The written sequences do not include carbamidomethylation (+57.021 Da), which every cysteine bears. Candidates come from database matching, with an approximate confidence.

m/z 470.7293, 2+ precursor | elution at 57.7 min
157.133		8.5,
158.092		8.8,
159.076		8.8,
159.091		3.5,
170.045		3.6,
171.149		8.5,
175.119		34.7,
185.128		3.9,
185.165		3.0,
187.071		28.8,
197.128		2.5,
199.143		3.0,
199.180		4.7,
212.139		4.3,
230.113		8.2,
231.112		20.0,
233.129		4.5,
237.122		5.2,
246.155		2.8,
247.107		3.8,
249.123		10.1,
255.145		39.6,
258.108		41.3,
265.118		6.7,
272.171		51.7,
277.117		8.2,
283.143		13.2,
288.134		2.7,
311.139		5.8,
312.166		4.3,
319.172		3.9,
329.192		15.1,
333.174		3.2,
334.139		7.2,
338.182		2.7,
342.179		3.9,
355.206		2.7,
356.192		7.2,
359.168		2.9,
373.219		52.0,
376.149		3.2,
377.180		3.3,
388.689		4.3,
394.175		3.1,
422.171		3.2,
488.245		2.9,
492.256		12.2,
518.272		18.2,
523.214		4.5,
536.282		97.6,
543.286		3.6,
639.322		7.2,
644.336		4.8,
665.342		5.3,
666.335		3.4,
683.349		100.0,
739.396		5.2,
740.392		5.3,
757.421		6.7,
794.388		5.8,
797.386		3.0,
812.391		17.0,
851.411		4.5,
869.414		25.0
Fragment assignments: y1+ (175.12), y2+ (272.17), y3+ (373.22), y4+ (536.28), y5+ (683.35), y5++ (342.18), y6+ (812.39), y7+ (869.41), b3+ (258.11), y1-NH3+ (158.09), y2-NH3+ (255.15), y3-H2O+ (355.21), y3-NH3+ (356.19), y4-H2O+ (518.27), y5-H2O+ (665.34), y5-H2O++ (333.17), y6-H2O+ (794.39), y7-H2O+ (851.41), a3+ (230.11), internal-GE-CO (159.08), internal-GE (187.07), internal-YT-CO (237.12), internal-YT-H2O (247.11), internal-EF-CO (249.12), internal-YT (265.12), internal-EF (277.12), internal-FY-CO (283.14), internal-FY (311.14), internal-GEF (334.14)
Possible sequences:
1. AGEFYTPR (99%)
Formula: C43H61N11O13 | Monoisotopic mass: 939.4450 Da | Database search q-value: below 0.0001 | From protein: site-specific DNA-methyltransferase (adenine-specific) (hsdM, Q5LPW6) | Protein positions: 189-196 | Taxon: Ruegeria pomeroyi | Precursor neutral mass: 939.444 Da | Residues whose order the peaks leave open: none

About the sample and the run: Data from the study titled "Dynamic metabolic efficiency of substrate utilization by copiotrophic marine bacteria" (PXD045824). Species in the dataset: Alteromonas macleodii and Ruegeria pomeroyi DSS-3. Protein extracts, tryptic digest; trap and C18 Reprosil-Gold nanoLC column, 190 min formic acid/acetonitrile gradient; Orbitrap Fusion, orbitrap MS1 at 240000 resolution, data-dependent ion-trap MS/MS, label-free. Peptides were generated by digestion with trypsin. Note that the instrument was Orbitrap Fusion.